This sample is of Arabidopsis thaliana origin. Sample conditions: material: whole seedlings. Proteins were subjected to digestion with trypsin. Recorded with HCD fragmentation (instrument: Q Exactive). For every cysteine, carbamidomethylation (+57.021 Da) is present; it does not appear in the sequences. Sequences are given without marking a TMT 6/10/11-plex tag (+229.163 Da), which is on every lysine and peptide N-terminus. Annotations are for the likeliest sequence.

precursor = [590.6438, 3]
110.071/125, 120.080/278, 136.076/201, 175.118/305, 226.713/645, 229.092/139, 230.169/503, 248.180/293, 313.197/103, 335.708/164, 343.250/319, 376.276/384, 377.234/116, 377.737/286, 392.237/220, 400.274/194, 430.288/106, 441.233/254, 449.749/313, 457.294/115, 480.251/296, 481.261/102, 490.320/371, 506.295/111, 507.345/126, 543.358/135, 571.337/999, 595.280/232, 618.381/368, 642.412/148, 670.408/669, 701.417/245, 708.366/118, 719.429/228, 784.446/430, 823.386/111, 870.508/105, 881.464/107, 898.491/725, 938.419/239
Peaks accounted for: imm F at 120.080, imm Y at 136.076, y(1) at 175.118, intact tag at 230.169, b(1) at 343.250, y(4) at 480.251, y(4) 13C at 481.261, b(2) at 490.320, y(5) at 595.280, b(3) at 618.381, b(4)-H2O at 701.417, y(6) at 708.366, b(4) at 719.429, y(7) at 823.386, y(8) at 938.419
First choice: LFQTIDN[+0.9840]LDYAAR, probability 0.98
Chemical formula: C77[13C]4H125N18[15N]O25 | Error: -5.8 ppm | Cleavages seen: 10 of 12